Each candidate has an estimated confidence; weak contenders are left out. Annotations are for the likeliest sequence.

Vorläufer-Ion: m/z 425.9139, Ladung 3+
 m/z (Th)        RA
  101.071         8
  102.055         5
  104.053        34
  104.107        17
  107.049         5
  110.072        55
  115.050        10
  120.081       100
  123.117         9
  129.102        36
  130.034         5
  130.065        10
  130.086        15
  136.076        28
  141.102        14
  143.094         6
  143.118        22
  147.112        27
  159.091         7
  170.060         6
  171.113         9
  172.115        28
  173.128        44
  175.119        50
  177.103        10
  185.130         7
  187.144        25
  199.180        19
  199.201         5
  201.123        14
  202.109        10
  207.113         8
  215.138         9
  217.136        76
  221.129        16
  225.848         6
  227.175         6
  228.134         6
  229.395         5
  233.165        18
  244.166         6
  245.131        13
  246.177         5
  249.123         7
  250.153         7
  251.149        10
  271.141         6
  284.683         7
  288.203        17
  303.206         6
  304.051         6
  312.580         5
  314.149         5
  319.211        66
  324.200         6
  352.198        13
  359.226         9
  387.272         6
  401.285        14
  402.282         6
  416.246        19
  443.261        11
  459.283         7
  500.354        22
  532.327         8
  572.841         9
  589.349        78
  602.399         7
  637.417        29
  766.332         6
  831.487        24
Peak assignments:
mz,ion
104.053,immonium M
175.119,y1
217.136,a2
245.131,b2
288.203,y2
314.149,b3-H2O
401.285,y3
416.246,y6++
443.261,int(SLK[GG])
532.327,y4
572.841,y9++
589.349,y5
831.487,y6
Sequence: MISLK[GG]GMIIR
Confidence in the match: confident, 99%
Lower-ranked matches: -
PTMs: a diglycine remnant of ubiquitin on K5; Error: -0.3 ppm; Bonds covered: 8 of 9; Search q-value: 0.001; Measured neutral mass: 1274.720 Da; Residues whose order the peaks leave open: S3-L4

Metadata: Origin (species): Arabidopsis thaliana. Recorded for this sample: material: seedling; treatment: dexamethasone (DEX); dose: 10 uM; time: 6 h; medium: Murashige and Skoog medium; extract: ubiquitin remnant (K-ε-GG) peptide immunoprecipitation. Digested with trypsin. The peptide ions were fragmented by HCD; the mass spectrometer was Q Exactive Plus.